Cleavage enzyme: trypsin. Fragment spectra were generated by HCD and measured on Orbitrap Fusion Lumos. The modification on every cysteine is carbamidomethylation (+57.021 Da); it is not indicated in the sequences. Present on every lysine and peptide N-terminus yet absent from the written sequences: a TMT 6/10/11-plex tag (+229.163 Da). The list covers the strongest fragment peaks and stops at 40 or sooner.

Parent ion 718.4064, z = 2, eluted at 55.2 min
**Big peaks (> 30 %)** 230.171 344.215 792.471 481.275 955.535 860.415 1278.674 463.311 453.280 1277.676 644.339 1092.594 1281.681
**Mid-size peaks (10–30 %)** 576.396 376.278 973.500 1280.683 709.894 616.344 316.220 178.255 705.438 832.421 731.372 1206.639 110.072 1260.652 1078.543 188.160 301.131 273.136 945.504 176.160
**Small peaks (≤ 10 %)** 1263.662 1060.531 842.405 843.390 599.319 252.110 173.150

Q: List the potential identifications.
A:
1. NHYSEISK: 99%

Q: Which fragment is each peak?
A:
m/z 110.072: imm. H
m/z 230.171: intact tag
m/z 273.136: internal-HY-CO
m/z 301.131: internal-HY
m/z 316.220: a1
m/z 344.215: b1
m/z 376.278: y1
m/z 453.280: a2
m/z 463.311: y2
m/z 481.275: b2
m/z 576.396: y3
m/z 616.344: a3
m/z 644.339: b3
m/z 705.438: y4
m/z 709.894: precursor-NH3++
m/z 731.372: b4
m/z 792.471: y5
m/z 832.421: a5
m/z 842.405: b5-H2O
m/z 843.390: b5-NH3
m/z 860.415: b5
m/z 945.504: a6
m/z 955.535: y6
m/z 973.500: b6
m/z 1060.531: b7
m/z 1092.594: y7

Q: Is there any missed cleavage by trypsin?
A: It has none.

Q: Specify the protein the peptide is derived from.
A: Antitoxin (Dhaf_1690, B8FPS2), residues 13 to 20.